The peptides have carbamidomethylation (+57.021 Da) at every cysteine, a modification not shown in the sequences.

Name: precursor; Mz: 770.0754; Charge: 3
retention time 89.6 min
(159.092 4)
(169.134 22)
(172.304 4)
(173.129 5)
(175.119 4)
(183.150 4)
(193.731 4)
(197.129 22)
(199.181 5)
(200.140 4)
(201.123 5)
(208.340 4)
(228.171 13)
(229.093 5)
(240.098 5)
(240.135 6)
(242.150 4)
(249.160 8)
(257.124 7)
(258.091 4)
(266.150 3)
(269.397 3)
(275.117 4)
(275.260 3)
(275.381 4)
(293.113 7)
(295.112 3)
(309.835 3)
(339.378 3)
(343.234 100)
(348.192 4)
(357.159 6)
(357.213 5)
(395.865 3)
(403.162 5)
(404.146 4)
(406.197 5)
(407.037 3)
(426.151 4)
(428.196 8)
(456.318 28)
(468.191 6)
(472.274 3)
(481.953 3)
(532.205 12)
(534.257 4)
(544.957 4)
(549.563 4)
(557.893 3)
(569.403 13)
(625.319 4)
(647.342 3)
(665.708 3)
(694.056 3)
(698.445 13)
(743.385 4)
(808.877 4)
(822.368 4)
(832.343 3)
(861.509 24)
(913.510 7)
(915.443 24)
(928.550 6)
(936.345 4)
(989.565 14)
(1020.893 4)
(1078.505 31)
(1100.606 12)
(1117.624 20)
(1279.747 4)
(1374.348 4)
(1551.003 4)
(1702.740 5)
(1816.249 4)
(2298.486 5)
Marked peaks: 343.234 y3 +PVK, 456.318 y4 +L, 569.403 y5 +L, 698.445 y6 +E, 861.509 y7 +Y, 989.565 y8 +Q, 1117.624 y9 +Q, 228.171 b2 +VK, 357.213 b3 +E, 915.443 b8, 1078.505 b9 +Y, 1100.606 y9-NH3, 169.134 internal PV-CO, 197.129 internal PV, 242.150 internal IQ, 257.124 internal QQ, 258.091 internal PC, 293.113 internal YE, 295.112 internal MY, 357.159 internal PCV, 406.197 internal YEL, 428.196 internal PCVA, 534.257 internal QYEL
Top candidate: VKEPCVAMYIQQYELLPVK, probability 0.99
Elemental formula: C106H170N24O29S2
Error: +1.6 ppm
Explained intensity: 64%
Cleavages seen: 11 of 18
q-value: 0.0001

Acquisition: Protease: trypsin. Run on Q Exactive.